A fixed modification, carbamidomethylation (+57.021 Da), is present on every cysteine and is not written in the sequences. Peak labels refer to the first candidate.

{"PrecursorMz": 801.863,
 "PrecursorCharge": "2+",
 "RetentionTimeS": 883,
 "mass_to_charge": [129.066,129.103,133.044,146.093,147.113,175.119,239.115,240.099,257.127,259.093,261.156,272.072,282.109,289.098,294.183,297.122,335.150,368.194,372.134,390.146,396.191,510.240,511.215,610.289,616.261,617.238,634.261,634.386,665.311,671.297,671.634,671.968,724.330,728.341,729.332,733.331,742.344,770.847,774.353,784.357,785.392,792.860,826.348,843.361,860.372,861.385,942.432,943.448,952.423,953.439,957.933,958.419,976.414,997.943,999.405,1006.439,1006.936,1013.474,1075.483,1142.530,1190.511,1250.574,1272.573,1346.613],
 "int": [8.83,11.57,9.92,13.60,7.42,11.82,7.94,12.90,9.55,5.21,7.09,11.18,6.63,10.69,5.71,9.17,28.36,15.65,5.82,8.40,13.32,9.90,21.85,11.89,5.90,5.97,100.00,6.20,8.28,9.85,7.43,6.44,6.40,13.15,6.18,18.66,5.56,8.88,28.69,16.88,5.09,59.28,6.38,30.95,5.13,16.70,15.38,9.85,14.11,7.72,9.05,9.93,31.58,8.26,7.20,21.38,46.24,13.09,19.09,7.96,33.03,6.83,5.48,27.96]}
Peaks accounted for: 175.119 y1 +R, 335.150 y2 +C, 634.261 y5 +PSD, 733.331 y6 +V, 861.385 y7 +Q, 976.414 y8 +D, 1075.483 y9 +V, 1190.511 y10 +D, 1346.613 y12 +GV, 257.127 b2 +QQ, 742.344 b7, 616.261 y5-H2O, 617.238 y5-NH3, 958.419 y8-H2O, 1272.573 y11-NH3, 729.332 y13-NH3²⁺, 239.115 b2-H2O, 240.099 b2-NH3, 297.122 b3-NH3, 396.191 b4-NH3, 510.240 b5-H2O, 511.215 b5-NH3, 610.289 b6-NH3, 724.330 b7-H2O, 1250.574 b12-H2O, 792.860 precursor-H2O²⁺, 133.044 Imm-C(cam)
Assignment: QQGVDVDQVPSDCR - 99%
Calculated mass: 1601.7104 Da
Intensity explained: 54%
Precursor neutral mass: 1601.711 Da

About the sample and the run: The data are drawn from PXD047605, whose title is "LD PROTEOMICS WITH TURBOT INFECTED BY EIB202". Taxon: Scophthalmus maximus. Experimental condition: material: liver lipid droplets; time: 48 hours post-injection; treatment: PBS injection (control). Proteins were cut into peptides with trypsin. MS instrument: Q Exactive HF | fragmentation: HCD.